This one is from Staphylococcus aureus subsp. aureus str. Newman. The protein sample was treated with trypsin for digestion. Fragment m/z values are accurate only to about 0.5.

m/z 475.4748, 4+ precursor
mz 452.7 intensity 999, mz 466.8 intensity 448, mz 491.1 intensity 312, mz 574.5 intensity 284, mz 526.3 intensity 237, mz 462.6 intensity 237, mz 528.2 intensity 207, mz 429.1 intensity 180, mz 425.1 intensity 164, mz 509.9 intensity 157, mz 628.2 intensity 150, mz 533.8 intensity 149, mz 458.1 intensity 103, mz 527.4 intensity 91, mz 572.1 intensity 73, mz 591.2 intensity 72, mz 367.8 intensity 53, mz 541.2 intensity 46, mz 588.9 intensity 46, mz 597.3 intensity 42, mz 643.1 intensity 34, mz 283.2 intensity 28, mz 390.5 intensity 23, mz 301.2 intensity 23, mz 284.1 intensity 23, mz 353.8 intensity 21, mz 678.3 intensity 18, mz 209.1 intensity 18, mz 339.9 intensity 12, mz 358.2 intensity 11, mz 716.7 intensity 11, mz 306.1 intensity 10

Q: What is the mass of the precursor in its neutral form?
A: 1897.870 Da, the result of (m/z minus 1.00728) times 4.

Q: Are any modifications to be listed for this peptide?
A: No.

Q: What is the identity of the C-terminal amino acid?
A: That is arginine (R).

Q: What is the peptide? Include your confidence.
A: QGDQDAHEAIRPSSTMR (almost certain, 99%)

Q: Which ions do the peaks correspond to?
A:
  509.9 y9++
  574.5 y10++
  643.1 y11++
  452.7 y12+++
  491.1 y13+++
  572.1 y15+++
  591.2 y16+++
  301.2 b3
  429.1 b4
  283.2 b3-H2O
  597.3 b6-H2O